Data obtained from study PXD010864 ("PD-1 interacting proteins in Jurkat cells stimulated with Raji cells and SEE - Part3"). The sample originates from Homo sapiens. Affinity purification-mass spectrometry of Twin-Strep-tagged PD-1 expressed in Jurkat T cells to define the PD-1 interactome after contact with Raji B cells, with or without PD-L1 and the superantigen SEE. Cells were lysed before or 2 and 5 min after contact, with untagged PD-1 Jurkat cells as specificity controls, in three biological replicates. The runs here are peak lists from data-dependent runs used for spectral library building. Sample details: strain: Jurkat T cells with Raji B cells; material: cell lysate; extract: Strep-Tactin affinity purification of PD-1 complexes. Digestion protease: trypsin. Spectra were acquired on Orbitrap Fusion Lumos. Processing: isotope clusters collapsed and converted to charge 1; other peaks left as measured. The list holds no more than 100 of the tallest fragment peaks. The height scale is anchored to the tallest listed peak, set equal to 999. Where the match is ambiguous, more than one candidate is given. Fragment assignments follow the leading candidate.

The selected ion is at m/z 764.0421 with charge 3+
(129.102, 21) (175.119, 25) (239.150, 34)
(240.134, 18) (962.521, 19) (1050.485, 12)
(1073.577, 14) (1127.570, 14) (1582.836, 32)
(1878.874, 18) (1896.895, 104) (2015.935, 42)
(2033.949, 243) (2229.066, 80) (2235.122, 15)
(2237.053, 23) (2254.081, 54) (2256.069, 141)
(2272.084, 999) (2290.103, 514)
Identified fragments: 175.119 = y1, 239.150 = b2-H2O, 240.134 = b2-NH3, 1878.874 = y16-H2O, 1896.895 = y16, 2015.935 = y17-H2O, 2033.949 = y17, 2290.103 = precursor
Suggested sequence: QKHSQAVEELAEQLEQTKR plus a calcium ion in place of two protons (+37.947 Da), site not determined [0.40]
Precursor neutral mass: 2289.104 Da